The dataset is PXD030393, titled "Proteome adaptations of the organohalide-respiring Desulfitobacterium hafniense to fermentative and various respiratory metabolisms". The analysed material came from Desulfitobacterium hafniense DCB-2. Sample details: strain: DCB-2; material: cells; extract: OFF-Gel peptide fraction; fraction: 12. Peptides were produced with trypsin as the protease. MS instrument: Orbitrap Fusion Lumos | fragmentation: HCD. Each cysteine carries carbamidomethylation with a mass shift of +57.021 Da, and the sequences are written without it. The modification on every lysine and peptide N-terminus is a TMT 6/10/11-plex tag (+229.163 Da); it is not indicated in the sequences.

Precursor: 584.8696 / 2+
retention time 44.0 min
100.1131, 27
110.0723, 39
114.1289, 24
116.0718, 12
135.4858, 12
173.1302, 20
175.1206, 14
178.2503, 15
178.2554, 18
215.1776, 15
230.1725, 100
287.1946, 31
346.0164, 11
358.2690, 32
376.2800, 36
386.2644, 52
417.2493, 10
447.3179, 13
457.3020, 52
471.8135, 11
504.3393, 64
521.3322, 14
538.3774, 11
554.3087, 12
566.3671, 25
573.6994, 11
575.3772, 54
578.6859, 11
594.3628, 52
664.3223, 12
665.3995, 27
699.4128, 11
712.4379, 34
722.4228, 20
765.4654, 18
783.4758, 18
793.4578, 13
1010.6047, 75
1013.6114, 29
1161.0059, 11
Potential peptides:
1. GVAHAGAK: confident, 99%
Molecular formula: C46[13C]8H91N13[15N]2O13
Calculated mass: 1167.7130 Da
Intensity explained: 64%
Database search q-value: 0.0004
Organism: Desulfitobacterium hafniense
Observed mass: 1167.725 Da
Stretches of unproven order: none
Assigned peaks: 110.0723 [Imm-H], 230.1725 [tag ion], 287.1946 [b(1)], 358.2690 [a(2)], 376.2800 [y(1)], 386.2644 [b(2)], 447.3179 [y(2)], 457.3020 [b(3)], 504.3393 [y(3)], 566.3671 [a(4)], 575.3772 [y(4)], 594.3628 [b(4)], 665.3995 [b(5)], 712.4379 [y(5)], 722.4228 [b(6)], 765.4654 [a(7)], 783.4758 [y(6)], 793.4578 [b(7)]